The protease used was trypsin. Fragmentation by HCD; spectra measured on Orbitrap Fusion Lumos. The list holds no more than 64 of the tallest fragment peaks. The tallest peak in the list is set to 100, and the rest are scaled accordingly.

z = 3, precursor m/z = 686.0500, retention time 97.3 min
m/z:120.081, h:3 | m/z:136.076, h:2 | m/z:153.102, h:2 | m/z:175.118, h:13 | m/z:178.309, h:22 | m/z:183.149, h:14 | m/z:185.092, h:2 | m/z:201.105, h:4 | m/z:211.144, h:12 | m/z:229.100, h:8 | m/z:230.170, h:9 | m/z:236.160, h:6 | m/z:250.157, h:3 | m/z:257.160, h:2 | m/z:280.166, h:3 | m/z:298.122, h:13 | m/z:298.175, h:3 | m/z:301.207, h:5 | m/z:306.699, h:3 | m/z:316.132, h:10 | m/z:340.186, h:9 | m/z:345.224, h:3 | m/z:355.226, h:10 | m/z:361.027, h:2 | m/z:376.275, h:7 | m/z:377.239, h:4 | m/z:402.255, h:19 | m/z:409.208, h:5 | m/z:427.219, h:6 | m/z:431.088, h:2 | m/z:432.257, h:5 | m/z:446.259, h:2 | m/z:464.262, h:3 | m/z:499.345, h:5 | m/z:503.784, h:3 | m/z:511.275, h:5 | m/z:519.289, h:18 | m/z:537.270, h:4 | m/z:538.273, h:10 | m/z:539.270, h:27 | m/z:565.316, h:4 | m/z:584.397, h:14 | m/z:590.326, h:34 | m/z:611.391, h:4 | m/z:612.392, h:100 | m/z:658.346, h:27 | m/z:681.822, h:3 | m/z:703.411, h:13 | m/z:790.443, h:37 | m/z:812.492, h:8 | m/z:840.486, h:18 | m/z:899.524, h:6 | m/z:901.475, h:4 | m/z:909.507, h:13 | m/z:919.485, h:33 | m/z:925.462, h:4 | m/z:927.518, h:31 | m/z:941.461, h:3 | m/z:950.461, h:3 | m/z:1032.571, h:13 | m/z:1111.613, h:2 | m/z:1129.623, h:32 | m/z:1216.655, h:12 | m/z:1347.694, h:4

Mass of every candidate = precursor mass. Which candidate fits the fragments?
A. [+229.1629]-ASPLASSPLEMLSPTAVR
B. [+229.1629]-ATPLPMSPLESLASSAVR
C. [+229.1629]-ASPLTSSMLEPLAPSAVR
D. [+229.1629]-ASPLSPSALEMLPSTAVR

Pick B, [+229.1629]-ATPLPMSPLESLASSAVR.

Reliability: 99%
Ions assigned: 175.118 = y1, 183.149 = PL-28 internal, 185.092 = SP internal, 201.105 = PM-28 internal, 211.144 = PL internal, 229.100 = PM internal, 230.170 = tag ion, 257.160 = y2-17, 280.166 = SPL-18 internal, 298.122 = PMS-18 internal, 298.175 = SPL internal, 301.207 = b1, 316.132 = PMS internal, 340.186 = PLE internal, 345.224 = y3, 402.255 = b2, 427.219 = SPLE internal, 432.257 = y4, 519.289 = y5, 565.316 = y11^2, 584.397 = a4, 590.326 = y6, 612.392 = b4, 703.411 = y7, 790.443 = y8, 812.492 = a6, 840.486 = b6, 899.524 = a7, 901.475 = y9-18, 909.507 = b7-18, 919.485 = y9, 927.518 = b7, 1032.571 = y10, 1111.613 = y11-18, 1129.623 = y11, 1216.655 = y12, 1347.694 = y13